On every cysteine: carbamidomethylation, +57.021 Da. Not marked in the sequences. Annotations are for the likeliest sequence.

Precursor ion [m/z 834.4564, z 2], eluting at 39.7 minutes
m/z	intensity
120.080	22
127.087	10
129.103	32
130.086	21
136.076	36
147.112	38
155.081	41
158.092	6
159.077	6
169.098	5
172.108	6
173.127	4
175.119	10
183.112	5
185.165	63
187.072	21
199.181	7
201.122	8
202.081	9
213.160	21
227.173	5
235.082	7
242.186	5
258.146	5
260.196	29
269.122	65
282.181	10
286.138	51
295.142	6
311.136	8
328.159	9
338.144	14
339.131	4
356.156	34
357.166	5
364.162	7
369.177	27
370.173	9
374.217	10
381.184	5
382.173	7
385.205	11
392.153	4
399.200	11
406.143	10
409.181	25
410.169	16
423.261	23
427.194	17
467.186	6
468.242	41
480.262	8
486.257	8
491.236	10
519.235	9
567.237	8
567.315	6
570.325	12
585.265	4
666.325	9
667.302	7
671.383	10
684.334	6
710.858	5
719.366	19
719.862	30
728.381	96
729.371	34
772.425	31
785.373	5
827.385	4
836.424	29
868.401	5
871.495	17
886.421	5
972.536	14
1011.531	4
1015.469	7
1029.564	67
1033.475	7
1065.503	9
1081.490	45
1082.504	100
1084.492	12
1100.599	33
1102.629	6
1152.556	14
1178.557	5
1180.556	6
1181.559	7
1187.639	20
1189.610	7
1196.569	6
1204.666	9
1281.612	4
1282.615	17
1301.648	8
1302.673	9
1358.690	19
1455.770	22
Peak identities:
147.112  y1
260.196  y2
423.261  y3
570.325  y4
671.383  y5
772.425  y6
871.495  y7
972.536  y8
1029.564  y9
1100.599  y10
1187.639  y11
1301.648  y12
1358.690  y13
1455.770  y14
728.381  y14²⁺
213.160  b2
129.103  y1-H2O
130.086  y1-NH3
242.186  y2-H2O
1011.531  y9-H2O
719.366  y14-H2O²⁺
719.862  y14-NH3²⁺
185.165  a2
258.146  int. GTV
269.122  int. PGN
356.156  int. PGNS
427.194  int. PGNSA
120.080  imm(F)
136.076  imm(Y)
Putative peptide: LVPGNSAGTVTTFYLK, probability 99%
Error: +3.1 ppm
Share of listed intensity explained: 48%
Bonds covered: 14 of 15
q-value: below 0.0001
Order not fixed by the main ion series: L1-V2

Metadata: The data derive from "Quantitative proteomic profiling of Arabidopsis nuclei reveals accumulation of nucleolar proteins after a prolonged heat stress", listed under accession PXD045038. organism=Arabidopsis thaliana. Peptides were produced with trypsin as the protease. The data come from Q Exactive Plus.